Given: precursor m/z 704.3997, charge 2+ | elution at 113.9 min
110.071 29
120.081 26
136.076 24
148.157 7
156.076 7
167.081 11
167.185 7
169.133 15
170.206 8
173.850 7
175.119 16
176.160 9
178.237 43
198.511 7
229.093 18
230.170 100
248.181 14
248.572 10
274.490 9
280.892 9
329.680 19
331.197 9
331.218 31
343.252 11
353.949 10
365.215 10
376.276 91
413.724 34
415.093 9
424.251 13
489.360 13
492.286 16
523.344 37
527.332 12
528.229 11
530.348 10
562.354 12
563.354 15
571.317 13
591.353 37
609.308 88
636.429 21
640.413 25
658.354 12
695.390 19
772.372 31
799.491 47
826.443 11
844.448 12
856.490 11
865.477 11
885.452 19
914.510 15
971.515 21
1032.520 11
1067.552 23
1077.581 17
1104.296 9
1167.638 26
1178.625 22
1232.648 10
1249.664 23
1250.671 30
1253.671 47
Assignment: (tmt)-TYDYLFK(tmt)
Confidence in the match: 99%
Not ruled out: -
Modified residues: a TMT 6/10/11-plex tag on the N-terminus and a TMT 6/10/11-plex tag on K7; Monoisotopic mass: 1406.7851 Da; Error: -0.2 ppm; Explained intensity: 43%; Backbone bonds with an ion: 6 of 6; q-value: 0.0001
Peak assignments:
  120.081 Imm-F
  136.076 Imm-Y
  230.170 intact tag
  331.218 b1
  376.276 y1
  523.344 y2
  609.308 b3
  636.429 y3
  695.390 prec-H2O²⁺
  772.372 b4
  799.491 y4
  885.452 b5
  914.510 y5
  1032.520 b6
  1077.581 y6

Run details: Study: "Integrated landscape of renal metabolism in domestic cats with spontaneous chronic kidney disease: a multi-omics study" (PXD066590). Sampled organism(s): Felis catus. Digested with trypsin. The mass spectrometer was Orbitrap Fusion Lumos.